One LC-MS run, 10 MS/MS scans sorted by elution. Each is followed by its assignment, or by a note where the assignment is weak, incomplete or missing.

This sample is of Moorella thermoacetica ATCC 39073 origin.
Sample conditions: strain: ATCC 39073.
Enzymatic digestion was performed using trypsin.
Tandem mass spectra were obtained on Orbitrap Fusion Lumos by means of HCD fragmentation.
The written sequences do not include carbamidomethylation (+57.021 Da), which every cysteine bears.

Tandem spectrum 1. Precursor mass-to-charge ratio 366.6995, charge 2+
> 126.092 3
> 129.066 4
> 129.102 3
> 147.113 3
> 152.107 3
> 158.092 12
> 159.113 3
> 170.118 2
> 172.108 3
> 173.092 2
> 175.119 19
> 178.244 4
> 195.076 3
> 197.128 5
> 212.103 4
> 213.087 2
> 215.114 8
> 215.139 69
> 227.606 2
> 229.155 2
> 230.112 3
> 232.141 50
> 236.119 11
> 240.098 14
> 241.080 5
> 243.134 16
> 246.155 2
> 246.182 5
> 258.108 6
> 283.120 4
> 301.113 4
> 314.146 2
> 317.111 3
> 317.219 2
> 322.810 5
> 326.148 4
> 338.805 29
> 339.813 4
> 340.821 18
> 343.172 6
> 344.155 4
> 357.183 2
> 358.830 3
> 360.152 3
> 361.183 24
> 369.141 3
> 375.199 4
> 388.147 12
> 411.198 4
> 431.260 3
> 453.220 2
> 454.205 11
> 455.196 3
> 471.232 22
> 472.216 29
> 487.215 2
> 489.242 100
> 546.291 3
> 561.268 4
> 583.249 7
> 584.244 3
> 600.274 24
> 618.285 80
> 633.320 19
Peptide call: VSDNAVK
Estimated confidence: fairly confident
Error: +4.2 ppm; Share of listed intensity explained: 7%; Peptide ends: one end was not made by the enzyme; Order not fixed by the main ion series: none
Matched peaks:
129.102,y(1)-H2O
147.113,y(1)
159.113,a(2)
229.155,y(2)-NH3
246.182,y(2)
317.219,y(3)
431.260,y(4)
487.215,b(5)
546.291,y(5)
633.320,y(6)

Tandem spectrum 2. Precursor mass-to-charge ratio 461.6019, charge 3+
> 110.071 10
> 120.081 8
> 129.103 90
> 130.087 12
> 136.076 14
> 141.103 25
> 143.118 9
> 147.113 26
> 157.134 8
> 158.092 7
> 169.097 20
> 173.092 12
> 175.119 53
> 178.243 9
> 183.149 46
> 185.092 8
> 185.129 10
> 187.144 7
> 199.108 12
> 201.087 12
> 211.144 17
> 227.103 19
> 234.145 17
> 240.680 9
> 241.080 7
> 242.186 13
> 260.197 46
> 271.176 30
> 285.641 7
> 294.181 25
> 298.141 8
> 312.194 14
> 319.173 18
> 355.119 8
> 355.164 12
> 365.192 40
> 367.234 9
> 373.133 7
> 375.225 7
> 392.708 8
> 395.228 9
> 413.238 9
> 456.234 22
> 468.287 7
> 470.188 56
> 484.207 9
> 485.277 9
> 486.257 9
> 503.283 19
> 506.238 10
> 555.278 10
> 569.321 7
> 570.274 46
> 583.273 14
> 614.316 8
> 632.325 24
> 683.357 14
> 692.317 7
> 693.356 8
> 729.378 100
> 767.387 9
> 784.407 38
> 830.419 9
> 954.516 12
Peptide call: LKPITTPEQDLK
Estimated confidence: confident
Error: +1.6 ppm; Share of listed intensity explained: 47%; Peptide ends: one end was not made by the enzyme; Order not fixed by the main ion series: L1-K2, P3-T5
Matched peaks:
129.103,y(1)-H2O
130.087,y(1)-NH3
147.113,y(1)
242.186,b(2)
260.197,y(2)
294.181,internal-PIT-H2O
312.194,internal-PIT
355.164,internal-PEQ
365.192,y(6)++
367.234,b(7)-H2O++
373.133,internal-EQD
375.225,y(3)
413.238,internal-PITT
470.188,internal-PEQD
485.277,y(4)-H2O
486.257,y(4)-NH3
503.283,y(4)
583.273,internal-PEQDL
614.316,y(5)-H2O
632.325,y(5)
729.378,y(6)
830.419,y(7)

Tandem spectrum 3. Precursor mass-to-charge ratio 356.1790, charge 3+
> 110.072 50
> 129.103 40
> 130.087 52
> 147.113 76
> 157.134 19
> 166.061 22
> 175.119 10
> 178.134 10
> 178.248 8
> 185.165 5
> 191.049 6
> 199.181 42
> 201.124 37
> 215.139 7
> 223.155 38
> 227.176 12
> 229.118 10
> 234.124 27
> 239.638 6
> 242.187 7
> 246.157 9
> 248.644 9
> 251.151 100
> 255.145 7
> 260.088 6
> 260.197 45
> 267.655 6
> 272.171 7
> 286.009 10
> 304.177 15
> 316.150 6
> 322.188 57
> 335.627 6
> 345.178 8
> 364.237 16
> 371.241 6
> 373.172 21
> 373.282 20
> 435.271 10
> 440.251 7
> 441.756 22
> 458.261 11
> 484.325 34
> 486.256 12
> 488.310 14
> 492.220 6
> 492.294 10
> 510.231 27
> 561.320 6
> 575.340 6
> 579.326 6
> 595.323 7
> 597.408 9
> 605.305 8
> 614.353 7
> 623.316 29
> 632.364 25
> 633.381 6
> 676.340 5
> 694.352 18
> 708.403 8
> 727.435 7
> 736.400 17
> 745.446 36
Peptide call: no reliable match

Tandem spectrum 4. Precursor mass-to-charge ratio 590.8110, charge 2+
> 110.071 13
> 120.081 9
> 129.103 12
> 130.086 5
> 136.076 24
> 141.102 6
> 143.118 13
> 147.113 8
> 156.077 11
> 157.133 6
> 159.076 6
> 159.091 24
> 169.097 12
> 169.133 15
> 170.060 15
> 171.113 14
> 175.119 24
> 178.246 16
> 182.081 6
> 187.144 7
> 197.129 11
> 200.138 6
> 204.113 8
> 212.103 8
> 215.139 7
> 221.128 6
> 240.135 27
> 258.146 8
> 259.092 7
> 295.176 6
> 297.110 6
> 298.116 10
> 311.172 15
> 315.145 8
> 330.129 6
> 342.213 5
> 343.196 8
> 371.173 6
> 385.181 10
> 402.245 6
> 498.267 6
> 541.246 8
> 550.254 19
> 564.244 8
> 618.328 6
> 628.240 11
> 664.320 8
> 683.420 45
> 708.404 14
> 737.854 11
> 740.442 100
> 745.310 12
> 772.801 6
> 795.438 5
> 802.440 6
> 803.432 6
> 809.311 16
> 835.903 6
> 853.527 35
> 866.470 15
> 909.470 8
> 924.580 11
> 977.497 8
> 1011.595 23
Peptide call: WQASPIITGAH
Estimated confidence: fairly confident
Error: +3.2 ppm; Share of listed intensity explained: 15%; Peptide ends: one end was not made by the enzyme; Order not fixed by the main ion series: W1-Q2, P5-I6, T8-A10
Matched peaks:
110.071,imm. H
156.077,y(1)
159.091,imm. W
298.116,b(2)-NH3
315.145,b(2)
385.181,y(4)
498.267,y(5)
708.404,y(7)
795.438,y(8)
866.470,y(9)
977.497,y(10)-NH3

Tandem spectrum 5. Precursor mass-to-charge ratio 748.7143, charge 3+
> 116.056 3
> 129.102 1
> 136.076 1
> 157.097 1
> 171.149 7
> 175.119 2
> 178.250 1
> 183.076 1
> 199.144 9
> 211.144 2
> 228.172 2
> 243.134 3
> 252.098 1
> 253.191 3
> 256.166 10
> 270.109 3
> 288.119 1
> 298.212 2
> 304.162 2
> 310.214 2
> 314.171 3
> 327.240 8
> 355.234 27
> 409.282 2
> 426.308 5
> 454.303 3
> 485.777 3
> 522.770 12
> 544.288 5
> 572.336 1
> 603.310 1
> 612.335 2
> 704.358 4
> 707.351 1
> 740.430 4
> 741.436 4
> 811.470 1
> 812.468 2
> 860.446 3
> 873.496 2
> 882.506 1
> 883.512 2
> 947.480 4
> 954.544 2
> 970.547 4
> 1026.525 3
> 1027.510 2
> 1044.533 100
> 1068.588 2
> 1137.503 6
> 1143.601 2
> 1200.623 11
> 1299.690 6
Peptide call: GTHGIESTQAQYPPFVAVNAR with an M+1 precursor
Estimated confidence: tentative
Matched peaks:
136.076,imm. Y
175.119,y(1)
485.777,y(9)++
612.335,y(6)-NH3
873.496,y(8)
970.547,y(9)

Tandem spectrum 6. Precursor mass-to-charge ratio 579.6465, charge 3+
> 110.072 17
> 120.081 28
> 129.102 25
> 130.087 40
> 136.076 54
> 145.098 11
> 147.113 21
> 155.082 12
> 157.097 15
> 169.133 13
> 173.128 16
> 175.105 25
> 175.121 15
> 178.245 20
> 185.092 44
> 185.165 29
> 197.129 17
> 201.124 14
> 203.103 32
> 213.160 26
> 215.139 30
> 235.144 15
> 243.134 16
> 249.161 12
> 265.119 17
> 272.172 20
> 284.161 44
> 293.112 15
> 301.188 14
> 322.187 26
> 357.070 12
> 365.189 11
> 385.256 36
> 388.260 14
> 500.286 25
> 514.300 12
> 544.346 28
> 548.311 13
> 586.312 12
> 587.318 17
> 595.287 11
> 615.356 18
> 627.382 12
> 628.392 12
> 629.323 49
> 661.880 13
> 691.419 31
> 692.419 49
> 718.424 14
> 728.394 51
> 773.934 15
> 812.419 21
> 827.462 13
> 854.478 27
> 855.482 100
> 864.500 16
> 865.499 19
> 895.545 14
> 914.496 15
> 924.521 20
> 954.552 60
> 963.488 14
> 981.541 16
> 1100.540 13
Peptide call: IVVGEQEGPVVEDLPR with an M+1 precursor
Estimated confidence: confident
Share of listed intensity explained: 22%; Order not fixed by the main ion series: I1-V2, V3-E7
Matched peaks:
175.121,y(1)
185.165,a(2)
213.160,b(2)
272.172,y(2)
385.256,y(3)
500.286,y(4)
629.323,y(5)
728.394,y(6)
812.419,b(8)
827.462,y(7)
924.521,y(8)
981.541,y(9)

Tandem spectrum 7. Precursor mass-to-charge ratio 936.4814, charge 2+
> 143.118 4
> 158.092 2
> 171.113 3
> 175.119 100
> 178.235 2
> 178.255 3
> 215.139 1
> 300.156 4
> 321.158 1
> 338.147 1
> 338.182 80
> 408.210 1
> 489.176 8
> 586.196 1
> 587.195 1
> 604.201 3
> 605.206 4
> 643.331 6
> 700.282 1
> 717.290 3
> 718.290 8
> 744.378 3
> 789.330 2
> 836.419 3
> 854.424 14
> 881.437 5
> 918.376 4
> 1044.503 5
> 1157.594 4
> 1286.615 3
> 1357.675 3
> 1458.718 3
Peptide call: AVELTAELYHTPQGWR with an M+1 precursor
Estimated confidence: confident
Share of listed intensity explained: 51%; Species: Moorella thermoacetica; Order not fixed by the main ion series: A1-V2, P12-W15
Matched peaks:
143.118,a(2)
158.092,y(1)-NH3
171.113,b(2)
175.119,y(1)
215.139,internal-LT
300.156,b(3)
643.331,y(5)
744.378,y(6)
881.437,y(7)
1044.503,y(8)
1157.594,y(9)
1286.615,y(10)
1357.675,y(11)
1458.718,y(12)

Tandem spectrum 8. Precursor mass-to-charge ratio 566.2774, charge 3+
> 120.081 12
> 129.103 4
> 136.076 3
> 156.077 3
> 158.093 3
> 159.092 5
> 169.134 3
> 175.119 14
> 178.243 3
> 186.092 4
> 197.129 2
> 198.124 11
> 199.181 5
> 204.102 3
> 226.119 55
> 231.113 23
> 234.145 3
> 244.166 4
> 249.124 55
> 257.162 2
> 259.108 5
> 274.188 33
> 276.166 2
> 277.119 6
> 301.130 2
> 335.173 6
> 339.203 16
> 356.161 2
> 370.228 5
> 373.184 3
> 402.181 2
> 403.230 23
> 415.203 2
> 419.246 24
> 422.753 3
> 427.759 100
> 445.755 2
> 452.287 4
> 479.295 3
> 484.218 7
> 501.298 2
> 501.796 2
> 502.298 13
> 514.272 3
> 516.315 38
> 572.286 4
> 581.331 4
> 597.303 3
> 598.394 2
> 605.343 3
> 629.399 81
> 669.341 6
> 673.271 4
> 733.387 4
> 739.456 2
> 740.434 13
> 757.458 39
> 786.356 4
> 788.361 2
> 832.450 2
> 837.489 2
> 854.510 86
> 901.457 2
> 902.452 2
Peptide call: WAYHDILEPGIM(+15.99)VH
Estimated confidence: tentative
Matched peaks:
136.076,imm. Y
156.077,y(1)
159.092,imm. W
335.173,y(6)++
402.181,y(3)
572.286,y(5)
605.343,y(6)-CH4SO
669.341,y(6)
673.271,b(5)
786.356,b(6)

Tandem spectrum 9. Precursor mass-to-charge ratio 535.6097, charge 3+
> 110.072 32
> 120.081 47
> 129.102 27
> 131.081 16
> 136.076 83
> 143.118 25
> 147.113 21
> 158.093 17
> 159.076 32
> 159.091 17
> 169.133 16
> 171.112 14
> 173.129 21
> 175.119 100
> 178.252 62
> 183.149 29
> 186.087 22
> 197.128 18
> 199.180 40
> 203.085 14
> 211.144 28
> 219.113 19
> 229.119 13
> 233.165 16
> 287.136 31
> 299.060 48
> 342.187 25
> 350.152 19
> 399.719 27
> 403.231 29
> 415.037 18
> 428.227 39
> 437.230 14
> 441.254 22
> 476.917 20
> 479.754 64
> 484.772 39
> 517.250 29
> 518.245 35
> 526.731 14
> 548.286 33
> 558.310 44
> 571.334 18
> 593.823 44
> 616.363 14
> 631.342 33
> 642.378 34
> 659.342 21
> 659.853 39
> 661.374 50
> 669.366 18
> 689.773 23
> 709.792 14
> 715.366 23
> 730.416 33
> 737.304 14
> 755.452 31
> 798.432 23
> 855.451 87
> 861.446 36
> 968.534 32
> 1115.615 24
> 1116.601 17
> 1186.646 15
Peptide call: TGQMAFLGHLEMLR with an M+1 precursor
Estimated confidence: confident
Share of listed intensity explained: 46%; Order not fixed by the main ion series: T1-G2, E11-L13
Matched peaks:
110.072,imm. H
120.081,imm. F
131.081,a(2)
143.118,internal-LG-CO
158.093,y(1)-NH3
159.076,b(2)
171.112,internal-LG
175.119,y(1)
186.087,internal-GQ
203.085,internal-MA
219.113,internal-AF
287.136,b(3)
350.152,internal-MAF
399.719,y(6)++
428.227,y(7)++
484.772,y(8)++
548.286,y(4)
558.310,y(9)++
593.823,y(10)++
659.342,y(11)++
661.374,y(5)
715.366,b(13)++
798.432,y(6)
855.451,y(7)
968.534,y(8)
1115.615,y(9)
1186.646,y(10)

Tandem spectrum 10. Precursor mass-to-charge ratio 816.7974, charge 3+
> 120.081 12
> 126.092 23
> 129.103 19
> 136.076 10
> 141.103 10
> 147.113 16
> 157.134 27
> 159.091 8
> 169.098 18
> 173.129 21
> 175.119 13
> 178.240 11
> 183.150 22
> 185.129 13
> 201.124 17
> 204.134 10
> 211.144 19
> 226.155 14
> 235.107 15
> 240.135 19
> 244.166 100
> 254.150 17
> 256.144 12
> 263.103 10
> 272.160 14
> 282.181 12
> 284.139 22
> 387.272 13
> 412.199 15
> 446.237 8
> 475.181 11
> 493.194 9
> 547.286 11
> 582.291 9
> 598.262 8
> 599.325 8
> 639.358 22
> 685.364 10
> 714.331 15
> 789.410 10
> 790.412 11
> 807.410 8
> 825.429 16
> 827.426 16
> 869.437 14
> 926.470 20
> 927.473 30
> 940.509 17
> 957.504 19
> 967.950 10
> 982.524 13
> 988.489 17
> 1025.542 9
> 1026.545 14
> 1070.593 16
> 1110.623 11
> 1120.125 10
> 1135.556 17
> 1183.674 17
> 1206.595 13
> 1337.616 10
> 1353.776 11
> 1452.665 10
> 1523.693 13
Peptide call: LPAATSQAELLK(+42.01)LIDQLNKDPK
Estimated confidence: tentative
Matched peaks:
126.092,imm. K(ac)-NH3
129.103,y(1)-H2O
147.113,y(1)
183.150,a(2)
211.144,b(2)
226.155,y(2)-H2O
240.135,internal-PAA
244.166,y(2)
282.181,b(3)
869.437,b(9)
957.504,y(8)
982.524,b(10)
1070.593,y(9)
1110.623,y(20)-H2O++
1183.674,y(10)
1353.776,y(11)